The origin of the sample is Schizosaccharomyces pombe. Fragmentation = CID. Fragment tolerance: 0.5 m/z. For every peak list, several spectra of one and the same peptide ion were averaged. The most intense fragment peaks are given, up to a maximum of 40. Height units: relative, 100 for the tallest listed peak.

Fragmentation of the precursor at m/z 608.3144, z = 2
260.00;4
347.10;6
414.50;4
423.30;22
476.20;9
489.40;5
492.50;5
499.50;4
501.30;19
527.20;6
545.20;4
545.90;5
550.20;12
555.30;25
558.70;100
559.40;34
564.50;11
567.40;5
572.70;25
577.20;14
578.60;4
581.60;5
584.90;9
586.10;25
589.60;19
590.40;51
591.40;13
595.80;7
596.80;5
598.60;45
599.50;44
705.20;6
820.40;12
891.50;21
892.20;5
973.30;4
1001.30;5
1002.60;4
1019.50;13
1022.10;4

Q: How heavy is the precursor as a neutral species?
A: The m/z less the proton mass (1.00728), all multiplied by 2, is 1214.614 Da.

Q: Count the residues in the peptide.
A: Peptide length = 12 residues.

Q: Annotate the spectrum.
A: {"y3": 347.10, "y5": 489.40, "y6": 590.40, "y7": 705.20, "y8": 820.40, "y9": 891.50, "y10": 1019.50, "y11++": 558.70, "y10-NH3": 1002.60, "y10-H2O++": 501.30, "y6 isotope": 591.40}

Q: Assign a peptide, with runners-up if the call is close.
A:
* VPQADDTAALSK, 0.99

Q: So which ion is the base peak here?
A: m/z 558.70, ion y11++, the last 11 residues (PQADDTAALSK), charge 2+.

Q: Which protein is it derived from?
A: U4/U6 snRNA-associated-splicing factor prp24 (prp24, Q9USY2), residues 553 to 564.

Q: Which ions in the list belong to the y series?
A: y3, y5, y6, y7, y8, y9, y10 and y11.